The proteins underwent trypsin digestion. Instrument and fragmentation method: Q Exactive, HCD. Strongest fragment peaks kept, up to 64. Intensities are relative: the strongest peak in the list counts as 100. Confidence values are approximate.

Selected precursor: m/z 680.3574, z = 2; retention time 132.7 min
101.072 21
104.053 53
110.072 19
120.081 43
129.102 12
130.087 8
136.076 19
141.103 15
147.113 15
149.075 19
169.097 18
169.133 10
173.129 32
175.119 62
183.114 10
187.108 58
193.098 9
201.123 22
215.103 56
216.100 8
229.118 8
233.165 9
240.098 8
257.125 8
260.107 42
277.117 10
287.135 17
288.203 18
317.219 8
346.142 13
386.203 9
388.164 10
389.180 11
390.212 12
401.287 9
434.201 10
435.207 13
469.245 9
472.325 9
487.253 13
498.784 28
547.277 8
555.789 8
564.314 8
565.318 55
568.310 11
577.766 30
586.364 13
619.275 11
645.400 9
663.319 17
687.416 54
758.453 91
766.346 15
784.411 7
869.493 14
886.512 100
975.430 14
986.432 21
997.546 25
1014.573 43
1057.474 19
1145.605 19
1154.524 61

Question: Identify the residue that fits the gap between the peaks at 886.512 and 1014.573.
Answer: The gap comes to 128.061. The residue that fits is glutamine (Q), residue mass 128.059.

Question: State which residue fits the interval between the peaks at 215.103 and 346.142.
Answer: Here the gap is 131.039, a match for methionine (M) with its residue mass of 131.040.

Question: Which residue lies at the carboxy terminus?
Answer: Arginine, i.e. R.

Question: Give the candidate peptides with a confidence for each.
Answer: DVMQQATNAILR
How sure: 99%
Competing matches: nothing close

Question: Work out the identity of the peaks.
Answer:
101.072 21 imm(Q)
104.053 53 imm(M)
110.072 19 unassigned
120.081 43 unassigned
129.102 12 unassigned
130.087 8 unassigned
136.076 19 unassigned
141.103 15 unassigned
147.113 15 unassigned
149.075 19 unassigned
169.097 18 unassigned
169.133 10 unassigned
173.129 32 unassigned
175.119 62 y1
183.114 10 unassigned
187.108 58 a2
193.098 9 unassigned
201.123 22 unassigned
215.103 56 b2
216.100 8 int(TN)
229.118 8 unassigned
233.165 9 unassigned
240.098 8 unassigned
257.125 8 int(QQ)
260.107 42 int(MQ)
277.117 10 unassigned
287.135 17 int(ATN)
288.203 18 y2
317.219 8 unassigned
346.142 13 b3
386.203 9 unassigned
388.164 10 int(MQQ)
389.180 11 unassigned
390.212 12 unassigned
401.287 9 y3
434.201 10 unassigned
435.207 13 unassigned
469.245 9 unassigned
472.325 9 y4
487.253 13 unassigned
498.784 28 y9-H2O²⁺
547.277 8 unassigned
555.789 8 unassigned
564.314 8 unassigned
565.318 55 unassigned
568.310 11 unassigned
577.766 30 unassigned
586.364 13 y5
619.275 11 unassigned
645.400 9 unassigned
663.319 17 unassigned
687.416 54 y6
758.453 91 y7
766.346 15 unassigned
784.411 7 unassigned
869.493 14 y8-NH3
886.512 100 y8
975.430 14 unassigned
986.432 21 unassigned
997.546 25 y9-NH3
1014.573 43 y9
1057.474 19 unassigned
1145.605 19 y10
1154.524 61 unassigned

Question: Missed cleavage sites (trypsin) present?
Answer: None.

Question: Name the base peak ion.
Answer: The peak at m/z 886.512 is the ion y8, which here means the last 8 residues (QATNAILR), charge 1+.

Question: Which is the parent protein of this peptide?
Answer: Probable ATP-dependent RNA helicase DDX46 (ddx46, Q4TVV3, Danio rerio), residues 858 to 869; the same sequence is also encoded elsewhere (other genes: 15).